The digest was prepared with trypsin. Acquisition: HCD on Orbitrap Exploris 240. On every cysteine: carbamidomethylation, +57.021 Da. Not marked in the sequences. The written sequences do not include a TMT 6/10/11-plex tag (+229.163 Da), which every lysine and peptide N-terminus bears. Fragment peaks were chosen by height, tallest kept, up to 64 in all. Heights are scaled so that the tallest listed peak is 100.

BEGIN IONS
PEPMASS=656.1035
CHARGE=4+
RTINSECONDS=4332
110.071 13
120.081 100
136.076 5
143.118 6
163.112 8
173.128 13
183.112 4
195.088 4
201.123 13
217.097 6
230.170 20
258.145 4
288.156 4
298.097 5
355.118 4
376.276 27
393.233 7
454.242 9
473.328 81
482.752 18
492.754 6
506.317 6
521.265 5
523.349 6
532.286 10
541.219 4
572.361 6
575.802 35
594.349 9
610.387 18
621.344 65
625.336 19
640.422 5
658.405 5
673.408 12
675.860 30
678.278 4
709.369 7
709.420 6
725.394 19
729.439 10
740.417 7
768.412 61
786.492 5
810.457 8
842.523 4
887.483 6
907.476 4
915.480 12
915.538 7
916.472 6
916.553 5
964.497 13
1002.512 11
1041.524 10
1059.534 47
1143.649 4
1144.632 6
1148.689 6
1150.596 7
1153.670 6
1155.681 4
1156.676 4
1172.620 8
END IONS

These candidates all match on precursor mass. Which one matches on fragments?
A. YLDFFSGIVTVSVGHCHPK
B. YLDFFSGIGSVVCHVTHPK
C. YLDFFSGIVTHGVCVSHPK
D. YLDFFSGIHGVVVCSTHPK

Best fit: A

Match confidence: 0.99
Assignments:
ion	m/z
y1	376.276
y2	473.328
y3	610.387
y5	907.476
y5^2	454.242
y6	964.497
y6^2	482.752
y7^2	532.286
y8	1150.596
y8^2	575.802
y9^2	625.336
y10^2	675.860
y11^2	725.394
b1	393.233
b2	506.317
b3	621.344
b4	768.412
b5	915.480
b6	1002.512
b7	1059.534
b8	1172.620
b7-H2O	1041.524
a4	740.417
a5	887.483
int. VT-CO	173.128
int. VT-H2O	183.112
int. GH	195.088
int. VT	201.123
int. SGI	258.145
int. TVS	288.156
int. HC	298.097
int. GHC	355.118
immonium H	110.071
immonium F	120.081
immonium Y	136.076
whole tag	230.170